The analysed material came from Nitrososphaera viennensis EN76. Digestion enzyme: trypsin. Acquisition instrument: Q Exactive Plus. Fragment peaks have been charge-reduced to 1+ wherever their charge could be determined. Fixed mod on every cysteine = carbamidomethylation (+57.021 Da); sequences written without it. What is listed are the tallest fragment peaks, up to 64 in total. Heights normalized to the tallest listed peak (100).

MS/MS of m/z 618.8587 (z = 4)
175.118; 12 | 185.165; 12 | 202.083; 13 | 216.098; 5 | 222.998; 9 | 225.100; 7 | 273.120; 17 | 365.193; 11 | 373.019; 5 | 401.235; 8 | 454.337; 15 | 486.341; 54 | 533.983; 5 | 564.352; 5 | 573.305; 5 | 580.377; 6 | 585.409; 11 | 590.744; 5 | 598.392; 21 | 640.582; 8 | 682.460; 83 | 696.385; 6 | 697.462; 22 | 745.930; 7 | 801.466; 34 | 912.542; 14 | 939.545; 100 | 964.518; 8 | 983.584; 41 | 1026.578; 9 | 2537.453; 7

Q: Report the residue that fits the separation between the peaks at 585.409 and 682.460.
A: Measured gap 97.051 versus residue mass 97.053: a match to proline (P).

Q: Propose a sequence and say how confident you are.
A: KLLVGSVTNAVINHSPCPVLVVR
Reliability: 99%

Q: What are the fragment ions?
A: 175.118 y1 +R | 486.341 y4 +LVV | 585.409 y5 +V | 682.460 y6 +P | 939.545 y8 +PC | 1026.578 y9 +S | 454.337 b4 | 598.392 b6 +GS | 697.462 b7 +V | 912.542 b9 +TN | 983.584 b10 +A | 580.377 b6-H2O | 216.098 internal-TN | 225.100 internal-HS | 365.193 internal-INH

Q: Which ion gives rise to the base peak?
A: m/z 939.545 is labelled y8, which refers to the last 8 residues (PCPVLVVR), charge 1+.

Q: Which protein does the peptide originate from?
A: Putative universal stress family protein (NVIE_014840, A0A060HKA6), residues 136 to 158.

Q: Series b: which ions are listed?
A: b4, b6, b7, b9 and b10.

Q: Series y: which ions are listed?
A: y1, y4, y5, y6, y8 and y9.